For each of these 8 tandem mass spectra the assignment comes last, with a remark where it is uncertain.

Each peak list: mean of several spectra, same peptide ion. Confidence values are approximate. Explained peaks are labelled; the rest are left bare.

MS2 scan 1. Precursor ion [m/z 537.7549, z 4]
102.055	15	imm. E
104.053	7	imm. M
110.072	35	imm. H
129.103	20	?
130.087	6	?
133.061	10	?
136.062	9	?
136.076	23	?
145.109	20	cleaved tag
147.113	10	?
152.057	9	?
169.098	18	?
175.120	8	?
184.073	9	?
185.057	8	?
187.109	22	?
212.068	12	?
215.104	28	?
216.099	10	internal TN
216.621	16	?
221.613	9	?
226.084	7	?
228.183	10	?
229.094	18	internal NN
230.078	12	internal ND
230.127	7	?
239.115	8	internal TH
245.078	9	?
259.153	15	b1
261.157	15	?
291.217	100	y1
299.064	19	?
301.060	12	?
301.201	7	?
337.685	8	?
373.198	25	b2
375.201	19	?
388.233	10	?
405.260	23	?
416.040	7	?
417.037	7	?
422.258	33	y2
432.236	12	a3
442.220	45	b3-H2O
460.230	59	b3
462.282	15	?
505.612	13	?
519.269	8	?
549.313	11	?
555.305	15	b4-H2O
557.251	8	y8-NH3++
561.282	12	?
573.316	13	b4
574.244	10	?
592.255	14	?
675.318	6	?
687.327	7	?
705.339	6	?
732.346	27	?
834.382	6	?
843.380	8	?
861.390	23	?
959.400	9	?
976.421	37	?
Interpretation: [iTRAQ4plex]-NNSITNETHNNNDNMK[iTRAQ4plex]
Confidence in the match: 90%
Other contenders: nothing close

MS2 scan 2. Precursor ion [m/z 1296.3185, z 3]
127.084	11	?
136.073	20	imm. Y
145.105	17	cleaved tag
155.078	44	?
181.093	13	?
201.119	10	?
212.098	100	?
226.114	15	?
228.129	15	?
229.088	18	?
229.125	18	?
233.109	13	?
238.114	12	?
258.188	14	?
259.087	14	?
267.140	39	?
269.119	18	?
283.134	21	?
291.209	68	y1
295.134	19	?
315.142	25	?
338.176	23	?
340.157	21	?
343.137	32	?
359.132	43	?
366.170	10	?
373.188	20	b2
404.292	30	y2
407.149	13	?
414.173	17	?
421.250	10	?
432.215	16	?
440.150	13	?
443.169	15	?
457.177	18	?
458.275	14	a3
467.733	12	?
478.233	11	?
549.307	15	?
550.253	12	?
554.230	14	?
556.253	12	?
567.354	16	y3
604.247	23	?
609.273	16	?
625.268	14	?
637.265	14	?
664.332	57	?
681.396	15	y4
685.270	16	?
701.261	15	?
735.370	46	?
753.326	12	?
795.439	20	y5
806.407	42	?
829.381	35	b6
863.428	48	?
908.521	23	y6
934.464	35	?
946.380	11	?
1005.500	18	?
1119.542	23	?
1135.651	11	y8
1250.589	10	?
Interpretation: [iTRAQ4plex]-NNINDNINNEQSILNNNNPSEEINILNNYIK[iTRAQ4plex]
Confidence in the match: 90%
Other contenders: nothing close

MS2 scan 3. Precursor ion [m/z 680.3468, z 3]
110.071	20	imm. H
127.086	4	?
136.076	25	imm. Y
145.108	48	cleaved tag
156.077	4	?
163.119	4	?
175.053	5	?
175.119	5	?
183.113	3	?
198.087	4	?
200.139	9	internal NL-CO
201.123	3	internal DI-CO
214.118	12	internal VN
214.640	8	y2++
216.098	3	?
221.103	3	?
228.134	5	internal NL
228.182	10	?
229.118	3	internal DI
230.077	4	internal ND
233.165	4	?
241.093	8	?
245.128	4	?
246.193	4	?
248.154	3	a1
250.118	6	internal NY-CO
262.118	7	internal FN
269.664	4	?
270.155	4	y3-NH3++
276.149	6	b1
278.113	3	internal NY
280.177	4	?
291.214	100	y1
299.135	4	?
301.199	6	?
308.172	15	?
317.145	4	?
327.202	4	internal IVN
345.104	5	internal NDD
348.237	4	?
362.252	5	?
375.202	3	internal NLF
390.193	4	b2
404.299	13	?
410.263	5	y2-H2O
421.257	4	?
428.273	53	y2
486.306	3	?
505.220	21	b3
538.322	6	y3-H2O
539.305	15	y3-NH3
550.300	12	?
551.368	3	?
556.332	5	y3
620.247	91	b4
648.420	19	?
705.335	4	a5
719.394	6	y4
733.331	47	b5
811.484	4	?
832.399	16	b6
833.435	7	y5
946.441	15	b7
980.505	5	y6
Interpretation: [iTRAQ4plex]-MNDDIVNLFNYQHK[iTRAQ4plex]
Confidence in the match: 99%
Other contenders: nothing close

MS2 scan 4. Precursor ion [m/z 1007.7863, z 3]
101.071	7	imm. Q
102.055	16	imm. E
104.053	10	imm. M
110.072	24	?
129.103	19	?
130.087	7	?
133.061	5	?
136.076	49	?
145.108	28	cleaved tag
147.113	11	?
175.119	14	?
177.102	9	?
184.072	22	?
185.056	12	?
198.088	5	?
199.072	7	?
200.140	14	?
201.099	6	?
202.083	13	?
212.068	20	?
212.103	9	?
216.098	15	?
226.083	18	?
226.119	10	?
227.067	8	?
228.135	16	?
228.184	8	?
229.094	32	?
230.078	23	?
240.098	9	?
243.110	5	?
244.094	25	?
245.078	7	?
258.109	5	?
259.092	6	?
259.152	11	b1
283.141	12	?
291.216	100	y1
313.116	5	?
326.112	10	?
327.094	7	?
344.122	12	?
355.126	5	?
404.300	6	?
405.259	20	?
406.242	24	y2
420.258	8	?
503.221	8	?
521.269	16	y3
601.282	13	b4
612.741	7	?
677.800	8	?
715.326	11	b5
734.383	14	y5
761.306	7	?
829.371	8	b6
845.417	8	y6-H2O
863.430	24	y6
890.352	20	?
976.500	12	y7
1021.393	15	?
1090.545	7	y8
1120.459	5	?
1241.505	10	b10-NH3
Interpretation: [iTRAQ4plex]-NNNNNNNSNNIMQDGENIENVDDK[iTRAQ4plex]
Confidence in the match: 90%
Other contenders: nothing close

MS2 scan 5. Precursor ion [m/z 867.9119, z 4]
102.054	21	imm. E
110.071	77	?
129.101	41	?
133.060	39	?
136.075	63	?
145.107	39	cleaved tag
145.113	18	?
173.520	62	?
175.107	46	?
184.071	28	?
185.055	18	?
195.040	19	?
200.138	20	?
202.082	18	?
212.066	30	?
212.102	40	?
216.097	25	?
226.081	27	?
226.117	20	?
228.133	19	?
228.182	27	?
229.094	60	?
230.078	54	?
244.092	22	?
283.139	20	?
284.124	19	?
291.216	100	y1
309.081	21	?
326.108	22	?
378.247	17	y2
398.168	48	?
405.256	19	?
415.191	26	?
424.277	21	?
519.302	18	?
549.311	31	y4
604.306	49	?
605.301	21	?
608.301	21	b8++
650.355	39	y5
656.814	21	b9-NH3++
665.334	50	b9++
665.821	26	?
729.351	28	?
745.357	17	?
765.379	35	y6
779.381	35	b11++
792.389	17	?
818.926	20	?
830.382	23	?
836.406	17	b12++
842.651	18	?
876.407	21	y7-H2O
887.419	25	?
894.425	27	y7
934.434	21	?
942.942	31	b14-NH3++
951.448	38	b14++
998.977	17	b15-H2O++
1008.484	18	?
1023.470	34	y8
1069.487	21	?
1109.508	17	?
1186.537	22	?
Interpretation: [iTRAQ4plex]-NK[iTRAQ4plex]NNNNNNNIDNTELNGM[Oxidation]IEEDTGNSK[iTRAQ4plex]
Confidence in the match: 90%
Other contenders: nothing close

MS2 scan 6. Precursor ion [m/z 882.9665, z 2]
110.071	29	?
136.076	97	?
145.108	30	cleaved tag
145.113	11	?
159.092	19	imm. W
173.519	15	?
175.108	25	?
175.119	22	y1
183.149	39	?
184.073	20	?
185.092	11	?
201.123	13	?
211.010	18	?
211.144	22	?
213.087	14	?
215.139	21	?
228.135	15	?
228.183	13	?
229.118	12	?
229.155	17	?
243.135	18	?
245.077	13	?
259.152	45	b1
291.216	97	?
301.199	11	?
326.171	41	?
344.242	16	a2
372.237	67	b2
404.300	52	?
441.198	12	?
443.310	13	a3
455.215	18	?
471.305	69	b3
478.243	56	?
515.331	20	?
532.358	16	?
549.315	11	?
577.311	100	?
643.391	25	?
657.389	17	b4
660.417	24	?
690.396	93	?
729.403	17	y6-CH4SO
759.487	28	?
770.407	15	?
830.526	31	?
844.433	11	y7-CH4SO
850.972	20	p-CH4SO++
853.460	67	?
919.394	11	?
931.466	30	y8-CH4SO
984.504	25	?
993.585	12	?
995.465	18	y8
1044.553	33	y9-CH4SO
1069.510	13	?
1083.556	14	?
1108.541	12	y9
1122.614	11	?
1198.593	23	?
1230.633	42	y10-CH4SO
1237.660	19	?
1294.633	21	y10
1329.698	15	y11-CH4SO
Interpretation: [iTRAQ4plex]-NIVWISDMILM[Oxidation]NR
Confidence in the match: 65%
Other contenders: [iTRAQ4plex]-NIVWISDM[Oxidation]ILMNR (35%)

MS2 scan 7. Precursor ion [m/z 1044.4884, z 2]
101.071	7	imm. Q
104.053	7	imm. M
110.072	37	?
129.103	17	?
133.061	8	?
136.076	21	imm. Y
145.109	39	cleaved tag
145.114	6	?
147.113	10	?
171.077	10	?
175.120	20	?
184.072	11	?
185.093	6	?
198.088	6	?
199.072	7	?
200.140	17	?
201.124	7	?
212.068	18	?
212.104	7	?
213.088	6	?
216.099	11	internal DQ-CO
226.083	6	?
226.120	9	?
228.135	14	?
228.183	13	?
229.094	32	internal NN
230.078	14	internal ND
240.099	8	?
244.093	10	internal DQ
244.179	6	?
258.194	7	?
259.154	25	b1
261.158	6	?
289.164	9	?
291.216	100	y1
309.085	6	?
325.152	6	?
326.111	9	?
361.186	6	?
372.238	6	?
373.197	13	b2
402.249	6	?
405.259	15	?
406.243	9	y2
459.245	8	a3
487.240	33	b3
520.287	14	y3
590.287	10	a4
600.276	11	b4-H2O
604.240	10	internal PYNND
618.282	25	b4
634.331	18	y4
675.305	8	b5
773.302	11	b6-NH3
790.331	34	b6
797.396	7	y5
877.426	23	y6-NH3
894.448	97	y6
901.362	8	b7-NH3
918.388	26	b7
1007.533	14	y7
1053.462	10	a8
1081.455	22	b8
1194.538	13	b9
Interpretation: [iTRAQ4plex]-NNNMGDQYLPYNNDK[iTRAQ4plex]
Confidence in the match: 99%
Other contenders: nothing close

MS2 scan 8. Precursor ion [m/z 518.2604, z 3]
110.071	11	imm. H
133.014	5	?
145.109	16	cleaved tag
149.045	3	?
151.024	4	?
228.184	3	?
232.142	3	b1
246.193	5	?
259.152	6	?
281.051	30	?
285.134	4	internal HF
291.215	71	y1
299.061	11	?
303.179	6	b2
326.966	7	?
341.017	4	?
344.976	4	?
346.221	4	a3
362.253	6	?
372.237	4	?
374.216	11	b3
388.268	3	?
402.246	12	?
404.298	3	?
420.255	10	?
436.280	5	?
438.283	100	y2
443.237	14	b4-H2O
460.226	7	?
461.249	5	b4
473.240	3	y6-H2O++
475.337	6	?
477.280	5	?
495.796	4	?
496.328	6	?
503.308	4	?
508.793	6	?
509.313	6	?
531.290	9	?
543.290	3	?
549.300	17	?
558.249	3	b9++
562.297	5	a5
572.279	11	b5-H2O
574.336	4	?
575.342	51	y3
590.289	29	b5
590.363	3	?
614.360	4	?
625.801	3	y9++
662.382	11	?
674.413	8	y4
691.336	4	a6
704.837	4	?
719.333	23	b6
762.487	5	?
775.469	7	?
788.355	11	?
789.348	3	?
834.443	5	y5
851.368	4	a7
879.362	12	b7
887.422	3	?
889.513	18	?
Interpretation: [iTRAQ4plex]-SAASEEC[Carbamidomethyl]VHFK[iTRAQ4plex]
Confidence in the match: 99%
Other contenders: nothing close

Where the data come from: Origin (species): Plasmodium falciparum. These are HCD spectra.